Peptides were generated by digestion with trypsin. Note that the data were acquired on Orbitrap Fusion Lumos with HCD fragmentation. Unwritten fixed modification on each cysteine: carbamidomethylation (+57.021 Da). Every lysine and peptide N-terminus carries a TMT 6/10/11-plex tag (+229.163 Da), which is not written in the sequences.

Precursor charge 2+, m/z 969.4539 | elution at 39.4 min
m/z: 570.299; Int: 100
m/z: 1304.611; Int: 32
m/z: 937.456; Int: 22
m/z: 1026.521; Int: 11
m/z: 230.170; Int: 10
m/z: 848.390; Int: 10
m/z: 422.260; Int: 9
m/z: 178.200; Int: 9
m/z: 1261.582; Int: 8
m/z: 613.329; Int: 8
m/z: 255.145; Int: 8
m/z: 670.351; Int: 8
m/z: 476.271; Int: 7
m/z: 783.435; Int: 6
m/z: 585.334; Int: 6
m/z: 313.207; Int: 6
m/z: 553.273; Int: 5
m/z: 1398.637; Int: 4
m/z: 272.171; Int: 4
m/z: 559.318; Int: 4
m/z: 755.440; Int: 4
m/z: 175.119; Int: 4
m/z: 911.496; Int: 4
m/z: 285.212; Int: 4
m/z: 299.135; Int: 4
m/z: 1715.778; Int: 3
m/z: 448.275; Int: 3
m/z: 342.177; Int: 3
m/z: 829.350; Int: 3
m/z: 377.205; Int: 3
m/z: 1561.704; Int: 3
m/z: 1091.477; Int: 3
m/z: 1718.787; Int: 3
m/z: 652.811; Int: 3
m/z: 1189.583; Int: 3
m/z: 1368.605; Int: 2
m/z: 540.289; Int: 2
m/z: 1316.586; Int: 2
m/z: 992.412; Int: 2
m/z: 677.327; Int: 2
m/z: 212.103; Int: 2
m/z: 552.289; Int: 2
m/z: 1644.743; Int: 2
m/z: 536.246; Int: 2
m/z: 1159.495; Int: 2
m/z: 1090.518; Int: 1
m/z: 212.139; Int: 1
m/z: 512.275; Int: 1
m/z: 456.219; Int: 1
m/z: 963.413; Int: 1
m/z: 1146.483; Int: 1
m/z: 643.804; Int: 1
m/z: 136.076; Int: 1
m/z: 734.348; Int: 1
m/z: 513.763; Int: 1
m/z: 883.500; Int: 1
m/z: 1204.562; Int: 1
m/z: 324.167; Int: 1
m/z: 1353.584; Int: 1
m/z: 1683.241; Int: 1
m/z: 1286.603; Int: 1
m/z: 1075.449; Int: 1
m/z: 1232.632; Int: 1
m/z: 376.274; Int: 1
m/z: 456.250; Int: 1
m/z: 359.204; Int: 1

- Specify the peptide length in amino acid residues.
  Length: 14 residues.

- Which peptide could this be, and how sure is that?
  M(ox)YHGIQDYDPNSPR (prob. 99%)

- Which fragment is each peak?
  570.299 -> y5; 1304.611 -> b9-CH4SO; 937.456 -> precursor-CH4SO^2; 1026.521 -> b7-CH4SO; 230.170 -> whole tag; 848.390 -> y7; 1261.582 -> y11; 613.329 -> b3-CH4SO; 255.145 -> y2-NH3; 670.351 -> b4-CH4SO; 476.271 -> b2-CH4SO; 783.435 -> b5-CH4SO; 553.273 -> y5-NH3; 1398.637 -> y12; 272.171 -> y2; 175.119 -> y1; 911.496 -> b6-CH4SO; 299.135 -> int PNS; 342.177 -> y3-NH3; 377.205 -> b1; 1561.704 -> y13; 1091.477 -> y9; 1189.583 -> b8-CH4SO; 1368.605 -> b9; 677.327 -> b3; 212.103 -> int PN; 552.289 -> y5-H2O; 1090.518 -> b7; 512.275 -> a2; 456.219 -> y4-NH3; 963.413 -> y8; 136.076 -> immonium Y; 734.348 -> b4; 1204.562 -> y10; 359.204 -> y3

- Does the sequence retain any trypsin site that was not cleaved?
  It has none.